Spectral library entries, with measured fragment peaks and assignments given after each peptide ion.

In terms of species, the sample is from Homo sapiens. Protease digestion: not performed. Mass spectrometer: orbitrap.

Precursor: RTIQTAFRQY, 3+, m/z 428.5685
91.055	5	?
101.071	16	imm. Q
102.056	5	?
110.072	24	?
112.088	4	imm. R-NH3
115.087	4	?
119.050	7	?
120.081	34	imm. F
129.066	5	?
129.102	18	?
132.102	7	?
136.076	100	imm. Y
143.118	9	?
145.097	3	?
149.978	9	?
151.974	7	?
157.109	5	?
165.055	17	?
167.056	5	?
167.081	4	?
172.127	5	?
182.082	21	y(1)
189.123	8	?
214.131	3	?
226.118	4	?
258.156	9	b(2)
287.151	7	?
293.114	4	y(2)-NH3
304.177	5	internal-FR
343.173	8	?
343.245	14	a(3)
359.029	31	?
369.261	4	?
371.241	39	b(3)
388.268	16	?
442.242	23	?
449.216	8	y(3)-NH3
450.243	4	?
466.242	11	y(3)
471.303	3	a(4)
495.735	3	?
499.299	31	b(4)
539.320	7	?
556.323	5	?
565.309	3	?
572.351	4	a(5)
582.336	24	b(5)-H2O
596.281	5	y(4)-NH3
600.348	11	b(5)
613.311	72	y(4)
639.358	5	?
667.352	13	?
684.348	26	y(5)
724.373	6	?
785.396	23	y(6)
796.319	4	?
894.305	4	?
1041.371	6	?
1059.399	12	?
1222.470	14	?
1266.488	3	?
1283.701	15	?
1284.255	18	?
1284.495	15	?
Assignment confidence: very strong

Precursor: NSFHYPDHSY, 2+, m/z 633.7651
89.200	2	?
95.292	2	?
110.072	100	imm. H
120.081	20	imm. F
136.076	8	imm. Y
146.474	2	?
146.488	2	?
167.589	2	?
174.088	10	a(2)
182.082	15	y(1)
184.074	2	b(2)-H2O
202.083	16	b(2)
218.732	11	?
225.100	3	internal-HS
251.104	3	y(2)-H2O
269.114	15	y(2)
285.135	9	internal-FH
301.130	6	internal-HY
331.141	6	b(3)-H2O
332.139	1	?
340.123	2	?
349.152	5	b(3)
388.161	5	y(3)-H2O
398.832	2	?
406.173	14	y(3)
458.216	6	a(4)
469.186	3	b(4)-NH3
485.072	3	?
485.714	3	?
486.213	21	b(4)
513.211	8	internal-HYPD
521.201	4	y(4)
582.230	3	?
588.191	3	?
600.245	26	y(5)-H2O
618.255	22	y(5)
621.284	7	a(5)
649.276	20	b(5)
699.289	10	?
763.308	6	y(6)-H2O
781.318	24	y(6)
861.358	10	b(7)
918.374	7	y(7)
1072.621	4	?
Assignment confidence: very strong